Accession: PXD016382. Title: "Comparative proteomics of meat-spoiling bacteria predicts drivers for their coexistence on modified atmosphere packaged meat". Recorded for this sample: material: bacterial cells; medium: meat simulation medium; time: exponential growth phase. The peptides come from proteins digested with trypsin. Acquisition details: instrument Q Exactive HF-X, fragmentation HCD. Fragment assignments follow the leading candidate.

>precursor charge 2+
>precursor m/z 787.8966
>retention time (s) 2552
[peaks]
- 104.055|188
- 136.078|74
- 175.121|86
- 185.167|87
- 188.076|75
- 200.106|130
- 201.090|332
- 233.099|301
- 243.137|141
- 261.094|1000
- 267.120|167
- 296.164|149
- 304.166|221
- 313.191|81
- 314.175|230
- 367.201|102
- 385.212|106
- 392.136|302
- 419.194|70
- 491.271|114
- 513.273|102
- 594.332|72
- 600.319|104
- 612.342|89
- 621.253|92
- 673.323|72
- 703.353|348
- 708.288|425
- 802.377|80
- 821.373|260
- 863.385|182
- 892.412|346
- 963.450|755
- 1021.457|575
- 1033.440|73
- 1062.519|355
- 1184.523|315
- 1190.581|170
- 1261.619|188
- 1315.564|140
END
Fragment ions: y1 +R at 175.121, y2 +E at 304.166, y3 +D at 419.194, y5 +SD at 621.253, y6 +S at 708.288, y7 +I at 821.373, y8 +A at 892.412, y9 +A at 963.450, y10 +V at 1062.519, y11 +Q at 1190.581, y12 +A at 1261.619, b2 +EA at 201.090, b3 +I at 314.175, b4 +A at 385.212, b5 +Q at 513.273, b6 +V at 612.342, b3-H2O at 296.164, b4-H2O at 367.201, b6-H2O at 594.332, internal-AQ at 200.106, internal-IAQ at 313.191
Rank 1: EAIAQVAAISSDDER
Probability: 99%
Competing matches: nothing close
Mods: none
Elemental formula: C64H107N19O27
Share of listed intensity explained: 50%
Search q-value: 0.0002
Residues whose order the peaks leave open: E1-A2, S11-D12
Probable second peptide in the scan: MEMYGTC[Carbamidomethyl]PDC[Carbamidomethyl]LAK [z=2] - b2 at 261.094, b3 at 392.136, y4 at 491.271, y6 at 703.353, y7 at 863.385, y9 at 1021.457, y10 at 1184.523, y11 at 1315.564